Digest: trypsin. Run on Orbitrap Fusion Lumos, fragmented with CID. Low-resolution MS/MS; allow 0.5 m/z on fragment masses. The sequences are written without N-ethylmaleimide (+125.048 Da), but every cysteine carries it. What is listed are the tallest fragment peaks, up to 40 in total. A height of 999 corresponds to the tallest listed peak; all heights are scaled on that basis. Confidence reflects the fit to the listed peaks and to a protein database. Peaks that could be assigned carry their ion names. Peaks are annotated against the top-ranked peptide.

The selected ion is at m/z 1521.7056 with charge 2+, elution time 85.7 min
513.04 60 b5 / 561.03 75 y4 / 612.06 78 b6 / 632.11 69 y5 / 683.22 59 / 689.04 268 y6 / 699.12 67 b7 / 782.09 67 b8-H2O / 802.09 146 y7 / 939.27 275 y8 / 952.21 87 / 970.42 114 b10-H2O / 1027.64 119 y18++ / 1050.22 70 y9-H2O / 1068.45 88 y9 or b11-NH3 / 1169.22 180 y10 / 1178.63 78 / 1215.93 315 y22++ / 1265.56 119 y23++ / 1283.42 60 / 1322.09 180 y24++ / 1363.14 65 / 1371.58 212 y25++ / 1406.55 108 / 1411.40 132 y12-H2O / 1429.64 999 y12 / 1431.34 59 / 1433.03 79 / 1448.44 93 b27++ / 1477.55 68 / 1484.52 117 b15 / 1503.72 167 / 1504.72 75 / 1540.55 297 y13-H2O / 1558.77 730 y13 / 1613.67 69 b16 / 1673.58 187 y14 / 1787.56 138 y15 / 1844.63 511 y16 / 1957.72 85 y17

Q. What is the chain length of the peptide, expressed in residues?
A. Peptide length = 28 residues.

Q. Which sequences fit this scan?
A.
1. NADVLVSTTSPLGNDEPYTEHIGACGEK [99%]

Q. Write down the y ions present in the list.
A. y4, y5, y6, y7, y8, y10, y12, y13, y14, y15, y16, y17, y18, y22, y23, y24 and y25.

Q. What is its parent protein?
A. Calcium-activated chloride channel regulator 1 (Clca1, Q9D7Z6), residues 101 to 128.

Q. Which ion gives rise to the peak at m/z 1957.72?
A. The peak at m/z 1957.72 comes from y17, that is, the last 17 residues (LGNDEPYTEHIGACGEK), charge 1+.